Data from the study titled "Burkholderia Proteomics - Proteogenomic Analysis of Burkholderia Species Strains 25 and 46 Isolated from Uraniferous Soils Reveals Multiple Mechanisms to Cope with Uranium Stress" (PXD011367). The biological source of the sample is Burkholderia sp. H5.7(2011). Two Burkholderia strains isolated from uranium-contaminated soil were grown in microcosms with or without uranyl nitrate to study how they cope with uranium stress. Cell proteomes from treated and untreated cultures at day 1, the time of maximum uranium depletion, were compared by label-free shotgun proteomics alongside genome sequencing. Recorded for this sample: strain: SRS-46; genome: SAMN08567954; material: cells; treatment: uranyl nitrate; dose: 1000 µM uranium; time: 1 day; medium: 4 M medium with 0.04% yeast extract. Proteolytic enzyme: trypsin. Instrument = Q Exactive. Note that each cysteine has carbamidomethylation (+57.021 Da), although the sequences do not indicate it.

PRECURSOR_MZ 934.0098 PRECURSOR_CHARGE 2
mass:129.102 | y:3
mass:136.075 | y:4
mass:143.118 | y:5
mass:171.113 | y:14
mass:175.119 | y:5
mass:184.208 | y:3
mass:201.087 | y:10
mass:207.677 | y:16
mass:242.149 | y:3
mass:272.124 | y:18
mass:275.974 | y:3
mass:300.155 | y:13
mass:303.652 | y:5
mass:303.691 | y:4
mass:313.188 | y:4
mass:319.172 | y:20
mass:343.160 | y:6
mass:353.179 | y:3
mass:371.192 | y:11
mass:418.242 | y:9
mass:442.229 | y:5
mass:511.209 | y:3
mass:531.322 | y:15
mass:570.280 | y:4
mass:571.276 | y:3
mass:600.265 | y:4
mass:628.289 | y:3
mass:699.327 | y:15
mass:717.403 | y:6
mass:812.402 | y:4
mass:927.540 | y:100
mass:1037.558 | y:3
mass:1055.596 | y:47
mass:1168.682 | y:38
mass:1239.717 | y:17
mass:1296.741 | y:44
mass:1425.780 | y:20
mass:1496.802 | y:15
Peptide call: VAEAAEGALQPLWLVGSR (very high)
Mods: none
Monoisotopic mass: 1865.9999 Da
Mass error: +2.7 ppm
Matched intensity: 86%
Observed mass: 1866.005 Da
Order not fixed by the main ion series: V1-A2, P11-L12, G16-S17
Peak annotations:
143.118: a2
171.113: b2
175.119: y1
201.087: AE internal
242.149: LQ internal
272.124: AEA internal
300.155: b3
313.188: ALQ internal
319.172: y3
343.160: AEAA internal
353.179: b4-H2O
371.192: b4
418.242: y4
442.229: b5
531.322: y5
571.276: b6
628.289: b7
699.327: b8
717.403: y6
927.540: y8
1055.596: y9
1168.682: y10
1239.717: y11
1296.741: y12
1425.780: y13